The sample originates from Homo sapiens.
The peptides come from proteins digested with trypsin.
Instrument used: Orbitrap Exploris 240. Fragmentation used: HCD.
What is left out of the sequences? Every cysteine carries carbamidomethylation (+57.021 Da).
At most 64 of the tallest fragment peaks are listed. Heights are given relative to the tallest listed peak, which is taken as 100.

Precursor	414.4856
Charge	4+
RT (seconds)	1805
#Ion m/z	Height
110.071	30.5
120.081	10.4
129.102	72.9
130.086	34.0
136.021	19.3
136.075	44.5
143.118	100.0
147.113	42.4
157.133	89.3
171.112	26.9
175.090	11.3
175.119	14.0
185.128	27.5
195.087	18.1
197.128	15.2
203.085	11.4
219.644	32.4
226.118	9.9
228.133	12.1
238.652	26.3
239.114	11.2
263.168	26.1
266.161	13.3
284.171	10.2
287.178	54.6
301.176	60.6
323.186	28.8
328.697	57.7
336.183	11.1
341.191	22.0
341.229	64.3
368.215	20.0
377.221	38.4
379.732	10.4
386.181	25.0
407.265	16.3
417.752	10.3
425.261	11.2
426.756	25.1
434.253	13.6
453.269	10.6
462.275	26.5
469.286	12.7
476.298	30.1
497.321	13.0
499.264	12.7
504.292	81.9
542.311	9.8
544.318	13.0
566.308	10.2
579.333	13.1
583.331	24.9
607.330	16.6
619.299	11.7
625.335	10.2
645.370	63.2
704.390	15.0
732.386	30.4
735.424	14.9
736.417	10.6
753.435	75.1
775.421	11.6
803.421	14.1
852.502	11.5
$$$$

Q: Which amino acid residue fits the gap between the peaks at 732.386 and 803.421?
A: Here the gap is 71.035, a match for alanine (A) with its residue mass of 71.037.

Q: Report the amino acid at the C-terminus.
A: It is lysine (K).

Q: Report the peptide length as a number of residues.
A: A total of 15 residues.

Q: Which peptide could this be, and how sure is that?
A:
#1 ALRYPMAVGLNKGHK [0.99]

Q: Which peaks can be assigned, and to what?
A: {"Imm-H": 110.071, "y1-H2O+": 129.102, "y1-NH3+": 130.086, "Imm-Y": 136.075, "AV-CO internal": 143.118, "y1+": 147.113, "a2+": 157.133, "AV internal": 171.112, "MA-CO internal": 175.090, "b2+": 185.128, "GH internal": 195.087, "MA internal": 203.085, "LN internal": 228.133, "y2-H2O+": 266.161, "y2+": 284.171, "b5++": 301.176, "y3+": 341.191, "b3+": 341.229, "y7++": 377.221, "y8++": 426.756, "y9++": 462.275, "y4+": 469.286, "a4+": 476.298, "b4+": 504.292, "y5-NH3+": 566.308, "y5+": 583.331, "a6+": 704.390, "b6+": 732.386, "y7+": 753.435, "b7+": 803.421, "y8+": 852.502}

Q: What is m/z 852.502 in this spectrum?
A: Ion y8+ is the peak at m/z 852.502: the last 8 residues (VGLNKGHK), charge 1+.

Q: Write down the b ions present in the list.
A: b2, b3, b4, b5, b6 and b7.

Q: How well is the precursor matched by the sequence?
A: From the calculated m/z, 414.4857, an error of -0.3 ppm follows.